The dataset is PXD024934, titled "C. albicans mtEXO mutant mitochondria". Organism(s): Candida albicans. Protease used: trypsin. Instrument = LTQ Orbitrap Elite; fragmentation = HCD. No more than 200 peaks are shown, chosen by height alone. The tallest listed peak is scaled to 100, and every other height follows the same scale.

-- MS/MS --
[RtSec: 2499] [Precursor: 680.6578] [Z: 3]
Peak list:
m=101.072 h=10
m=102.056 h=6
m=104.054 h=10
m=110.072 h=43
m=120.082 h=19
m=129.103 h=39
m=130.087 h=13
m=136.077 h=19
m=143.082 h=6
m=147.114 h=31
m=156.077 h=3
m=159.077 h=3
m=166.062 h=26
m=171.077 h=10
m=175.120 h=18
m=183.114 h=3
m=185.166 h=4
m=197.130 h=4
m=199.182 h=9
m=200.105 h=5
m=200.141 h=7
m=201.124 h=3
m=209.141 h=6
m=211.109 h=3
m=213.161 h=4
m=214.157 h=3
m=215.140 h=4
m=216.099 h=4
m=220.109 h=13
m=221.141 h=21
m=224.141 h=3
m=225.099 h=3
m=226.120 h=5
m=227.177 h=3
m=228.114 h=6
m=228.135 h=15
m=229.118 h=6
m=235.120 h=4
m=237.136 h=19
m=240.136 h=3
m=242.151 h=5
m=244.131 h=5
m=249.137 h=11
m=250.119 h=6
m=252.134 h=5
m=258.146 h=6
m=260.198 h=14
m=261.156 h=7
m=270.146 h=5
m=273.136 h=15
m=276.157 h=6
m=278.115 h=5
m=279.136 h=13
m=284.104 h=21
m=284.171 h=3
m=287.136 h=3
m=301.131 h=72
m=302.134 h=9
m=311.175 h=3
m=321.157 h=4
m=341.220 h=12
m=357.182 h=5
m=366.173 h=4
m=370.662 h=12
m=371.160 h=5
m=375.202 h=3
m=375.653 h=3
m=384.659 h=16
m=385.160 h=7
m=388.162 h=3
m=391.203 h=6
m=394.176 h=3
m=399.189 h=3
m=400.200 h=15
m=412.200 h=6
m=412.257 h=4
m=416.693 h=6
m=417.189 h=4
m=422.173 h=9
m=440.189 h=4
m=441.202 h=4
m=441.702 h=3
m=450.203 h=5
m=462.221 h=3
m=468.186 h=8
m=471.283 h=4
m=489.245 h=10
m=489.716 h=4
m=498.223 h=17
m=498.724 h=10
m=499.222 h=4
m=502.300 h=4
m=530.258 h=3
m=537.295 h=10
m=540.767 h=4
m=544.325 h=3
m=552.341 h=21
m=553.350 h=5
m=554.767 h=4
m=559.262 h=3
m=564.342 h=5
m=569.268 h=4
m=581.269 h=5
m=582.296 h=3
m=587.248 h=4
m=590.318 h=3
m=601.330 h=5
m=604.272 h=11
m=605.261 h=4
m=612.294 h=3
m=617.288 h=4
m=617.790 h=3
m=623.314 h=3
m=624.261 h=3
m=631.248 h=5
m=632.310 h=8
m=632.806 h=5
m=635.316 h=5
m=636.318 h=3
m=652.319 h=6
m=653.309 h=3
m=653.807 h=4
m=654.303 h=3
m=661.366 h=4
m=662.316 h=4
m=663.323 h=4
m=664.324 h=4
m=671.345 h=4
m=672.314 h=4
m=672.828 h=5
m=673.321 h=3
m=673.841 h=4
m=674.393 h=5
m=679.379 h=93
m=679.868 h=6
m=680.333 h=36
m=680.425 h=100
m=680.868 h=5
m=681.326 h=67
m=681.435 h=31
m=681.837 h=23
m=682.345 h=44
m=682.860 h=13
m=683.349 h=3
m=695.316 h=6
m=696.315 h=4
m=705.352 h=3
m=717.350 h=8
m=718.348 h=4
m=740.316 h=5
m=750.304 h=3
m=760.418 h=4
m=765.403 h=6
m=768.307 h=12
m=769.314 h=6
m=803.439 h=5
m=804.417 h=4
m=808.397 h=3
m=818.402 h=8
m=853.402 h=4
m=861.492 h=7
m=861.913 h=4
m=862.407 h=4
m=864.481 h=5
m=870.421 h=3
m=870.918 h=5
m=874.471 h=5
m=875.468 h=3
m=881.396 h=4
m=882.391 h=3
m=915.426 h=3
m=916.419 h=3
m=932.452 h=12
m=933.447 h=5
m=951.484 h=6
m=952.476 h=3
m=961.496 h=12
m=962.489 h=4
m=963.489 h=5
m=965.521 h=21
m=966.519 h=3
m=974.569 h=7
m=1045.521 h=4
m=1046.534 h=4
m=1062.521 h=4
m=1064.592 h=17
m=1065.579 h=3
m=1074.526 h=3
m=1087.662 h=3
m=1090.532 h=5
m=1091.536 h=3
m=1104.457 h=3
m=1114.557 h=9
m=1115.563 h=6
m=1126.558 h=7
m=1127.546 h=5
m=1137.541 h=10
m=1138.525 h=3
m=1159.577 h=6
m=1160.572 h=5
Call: YHSQDHININTIDNNNK - very strong, 99%
Mods: none; Formula: C85H130N28O31; Precursor mass error: +2.9 ppm; Intensity explained: 27%; Protein: Ubiquinone biosynthesis protein (CAALFM_CR09590WA, A0A1D8PU08); Order not fixed by the main ion series: Y1-H2, Q4-D5
Annotated peaks:
101.072 → immonium Q
110.072 → immonium H
129.103 → y1-18
130.087 → y1-17
136.077 → immonium Y
147.114 → y1
244.131 → y2-17
261.156 → y2
273.136 → a2
301.131 → b2
302.134 → b2 iso1
341.220 → INI internal
375.202 → y3
375.653 → b6-18^2
384.659 → b6^2
385.160 → b6^2 iso1
388.162 → b3
441.202 → b7^2
441.702 → b7^2 iso1
468.186 → HSQD internal
489.245 → y4
498.223 → b8^2
498.724 → b8^2 iso1
499.222 → b8^2 iso2
554.767 → b9^2
587.248 → y5-17
604.272 → y5
631.248 → b5
653.309 → b11-18^2
662.316 → b11^2
717.350 → y6
718.348 → y6 iso1
740.316 → a6
750.304 → b6-18
768.307 → b6
769.314 → b6 iso1
818.402 → y7
853.402 → a7
861.913 → y15-17^2
870.421 → y15^2
870.918 → y15^2 iso1
881.396 → b7
915.426 → y8-17
932.452 → y8
1159.577 → y10
1160.572 → y10 iso1